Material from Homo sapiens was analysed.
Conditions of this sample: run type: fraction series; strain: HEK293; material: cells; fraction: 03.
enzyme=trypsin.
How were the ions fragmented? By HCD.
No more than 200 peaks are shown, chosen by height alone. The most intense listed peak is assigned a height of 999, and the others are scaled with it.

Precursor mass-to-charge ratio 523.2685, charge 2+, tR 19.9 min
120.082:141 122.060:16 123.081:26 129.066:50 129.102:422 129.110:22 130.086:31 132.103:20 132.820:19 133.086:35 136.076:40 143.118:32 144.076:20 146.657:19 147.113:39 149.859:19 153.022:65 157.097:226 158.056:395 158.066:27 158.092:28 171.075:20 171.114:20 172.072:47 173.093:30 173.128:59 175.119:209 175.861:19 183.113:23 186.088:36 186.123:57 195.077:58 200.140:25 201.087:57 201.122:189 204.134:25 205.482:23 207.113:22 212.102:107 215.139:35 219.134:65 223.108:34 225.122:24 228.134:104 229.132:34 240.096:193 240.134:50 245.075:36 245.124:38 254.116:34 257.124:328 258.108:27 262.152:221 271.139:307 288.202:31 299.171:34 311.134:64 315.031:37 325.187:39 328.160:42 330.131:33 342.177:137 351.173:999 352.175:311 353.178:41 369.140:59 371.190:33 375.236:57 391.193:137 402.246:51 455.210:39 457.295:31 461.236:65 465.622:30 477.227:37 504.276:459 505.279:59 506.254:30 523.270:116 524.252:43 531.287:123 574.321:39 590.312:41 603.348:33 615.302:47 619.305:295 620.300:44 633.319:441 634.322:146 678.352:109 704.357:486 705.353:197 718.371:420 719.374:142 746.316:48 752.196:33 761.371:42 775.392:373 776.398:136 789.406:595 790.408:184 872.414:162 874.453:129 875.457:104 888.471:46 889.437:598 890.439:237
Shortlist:
1) (+43.01)-INAAEIESR (0.99)
Mods: carbamylation on the N-terminus | Molecular formula: C42H72N14O17 | Explained intensity: 44% | Cleavages seen: 8 of 8 | Order taken from the database: none
Peak identities: 129.10: a1; 157.10: b1; 158.09: y1-NH3; 173.09: internal AE-CO; 175.12: y1; 186.09: internal NA; 201.09: internal AE; 245.12: y2-NH3; 254.12: b2-NH3; 257.12: internal NAA; 262.15: y2; 271.14: b2; 342.18: b3; 391.19: y3; 504.28: y4; 505.28: y4 isotope; 523.27: parent++; 615.30: y5-H2O; 633.32: y5; 634.32: y5 isotope; 704.36: y6; 775.39: y7; 776.40: y7 isotope; 872.41: y8-NH3; 889.44: y8; 890.44: y8 isotope